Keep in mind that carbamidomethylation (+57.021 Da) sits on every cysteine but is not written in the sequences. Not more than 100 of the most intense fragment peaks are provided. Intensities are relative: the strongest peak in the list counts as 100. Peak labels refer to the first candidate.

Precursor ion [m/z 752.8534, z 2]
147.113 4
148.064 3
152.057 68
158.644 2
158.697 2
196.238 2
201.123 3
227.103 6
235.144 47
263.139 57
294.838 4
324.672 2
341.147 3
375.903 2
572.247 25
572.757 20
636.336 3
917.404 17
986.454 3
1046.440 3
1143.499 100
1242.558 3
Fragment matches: 917.404 (y7), 1046.440 (y8 +E), 1143.499 (y9 +P), 572.247 (y9 2+), 1242.558 (y10 +V), 263.139 (b2 +YV), 235.144 (a2), 227.103 (int. PE), 341.147 (int. PEN)
Suggested sequence: YVVPENCAPNWR, fairly confident
Mods: only the fixed ones
Chemical formula: C67H97N19O19S
Monoisotopic mass: 1503.6929 Da
Precursor error: -0.4 ppm
Explained intensity: 69%
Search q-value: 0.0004
From protein: SERPIN domain-containing protein (CELE_F44G3.7, O45520)
Residues: 358-369
Protein's organism: Caenorhabditis elegans
Observed mass: 1503.692 Da

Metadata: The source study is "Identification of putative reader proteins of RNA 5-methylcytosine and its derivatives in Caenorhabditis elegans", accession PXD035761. The origin of the sample is Caenorhabditis elegans. Sample details: material: whole worm lysate, RNA bait pulldown; time: gravid adult; medium: NGM plates with E. coli HB101. Peptides were produced with trypsin as the protease. Tandem mass spectra were obtained on Q Exactive. Note that fragments of known charge are reported as if singly charged.